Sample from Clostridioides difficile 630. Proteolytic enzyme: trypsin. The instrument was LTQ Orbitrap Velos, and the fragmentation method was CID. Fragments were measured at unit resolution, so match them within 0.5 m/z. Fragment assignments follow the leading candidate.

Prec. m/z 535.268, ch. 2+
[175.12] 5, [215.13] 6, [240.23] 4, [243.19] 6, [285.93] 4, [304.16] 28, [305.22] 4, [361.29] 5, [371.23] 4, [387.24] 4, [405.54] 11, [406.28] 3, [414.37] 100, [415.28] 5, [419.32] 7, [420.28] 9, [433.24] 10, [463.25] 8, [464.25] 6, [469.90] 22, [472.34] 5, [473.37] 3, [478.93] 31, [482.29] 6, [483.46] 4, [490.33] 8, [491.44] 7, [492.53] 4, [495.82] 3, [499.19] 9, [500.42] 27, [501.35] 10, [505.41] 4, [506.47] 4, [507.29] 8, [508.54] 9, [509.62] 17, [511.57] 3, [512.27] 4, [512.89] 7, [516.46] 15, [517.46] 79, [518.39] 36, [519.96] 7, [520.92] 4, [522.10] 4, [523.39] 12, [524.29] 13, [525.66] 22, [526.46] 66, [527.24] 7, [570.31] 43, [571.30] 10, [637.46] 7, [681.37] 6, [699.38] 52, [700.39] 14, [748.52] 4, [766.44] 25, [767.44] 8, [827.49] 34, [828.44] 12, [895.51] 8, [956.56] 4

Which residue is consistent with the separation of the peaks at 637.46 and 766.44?
A difference of 128.98 is observed; it matches glutamate (E), residue mass 129.04.

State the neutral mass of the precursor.
1068.521 Da. Working: subtract the proton mass 1.00728 from the m/z, then multiply by 2.

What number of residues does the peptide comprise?
8 residues in total.

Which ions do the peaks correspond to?
175.12 -> y1, 215.13 -> a2, 243.19 -> b2, 304.16 -> y2, 371.23 -> b3, 414.37 -> y6²⁺, 433.24 -> y3, 469.90 -> y7-H2O²⁺, 472.34 -> a4, 478.93 -> y7²⁺, 482.29 -> b4-H2O, 500.42 -> b4, 501.35 -> b4 isotope, 526.46 -> precursor-H2O²⁺, 570.31 -> y4, 571.30 -> y4 isotope, 637.46 -> b5, 681.37 -> y5-H2O, 699.38 -> y5, 700.39 -> y5 isotope, 748.52 -> b6-H2O, 766.44 -> b6, 767.44 -> b6 isotope, 827.49 -> y6, 828.44 -> y6 isotope, 895.51 -> b7, 956.56 -> y7

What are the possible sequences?
* IEKEHEER (very high, 99%)

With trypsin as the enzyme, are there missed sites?
n = 1; after K3.

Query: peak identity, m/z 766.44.
m/z: 766.44 | Ion: b6 | Description: the first 6 residues (IEKEHE), charge 1+

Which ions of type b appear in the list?
b2, b3, b4, b5, b6 and b7.